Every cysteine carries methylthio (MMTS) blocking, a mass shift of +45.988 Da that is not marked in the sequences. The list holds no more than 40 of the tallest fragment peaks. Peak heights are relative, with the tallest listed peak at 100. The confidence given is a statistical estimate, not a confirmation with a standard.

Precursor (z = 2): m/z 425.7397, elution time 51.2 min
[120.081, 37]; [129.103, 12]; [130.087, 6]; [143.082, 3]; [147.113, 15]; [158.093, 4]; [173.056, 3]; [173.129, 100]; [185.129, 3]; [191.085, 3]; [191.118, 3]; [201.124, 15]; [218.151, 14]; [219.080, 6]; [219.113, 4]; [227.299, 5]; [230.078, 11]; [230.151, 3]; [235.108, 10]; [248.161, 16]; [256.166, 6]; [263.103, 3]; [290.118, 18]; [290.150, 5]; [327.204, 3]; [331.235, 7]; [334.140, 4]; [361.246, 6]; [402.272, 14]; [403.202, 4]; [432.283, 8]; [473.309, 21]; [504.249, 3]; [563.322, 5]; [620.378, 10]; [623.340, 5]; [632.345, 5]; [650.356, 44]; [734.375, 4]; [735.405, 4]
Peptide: SLSMALTK, very strong, 99%
Chemical formula: C36H67N9O12S; Monoisotopic mass: 849.4630 Da; Intensity explained: 60%; Cleavages seen: 6 of 7; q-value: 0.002; Order not fixed by the main ion series: S1-L2
Labelled peaks:
| m/z | ion |
|---|---|
| 129.103 | y1-H2O |
| 130.087 | y1-NH3 |
| 147.113 | y1 |
| 173.129 | a2 |
| 185.129 | int AL |
| 191.085 | int SM-CO |
| 201.124 | b2 |
| 219.080 | int SM |
| 230.151 | y2-H2O |
| 248.161 | y2 |
| 290.118 | int SMA |
| 361.246 | y3 |
| 403.202 | int LSMA |
| 432.283 | y4 |
| 563.322 | y5 |
| 632.345 | y6-H2O |
| 650.356 | y6 |

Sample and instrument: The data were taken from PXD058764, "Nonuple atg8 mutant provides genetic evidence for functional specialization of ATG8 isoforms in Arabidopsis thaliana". Material from Arabidopsis thaliana was analysed. Sample conditions: strain: Col-0; material: seedlings, 7-day-old; extract: streptavidin pull-down of biotinylated proteins, on-bead trypsin digest. enzyme=trypsin. Instrument used: Orbitrap Exploris 480. Fragmentation used: HCD.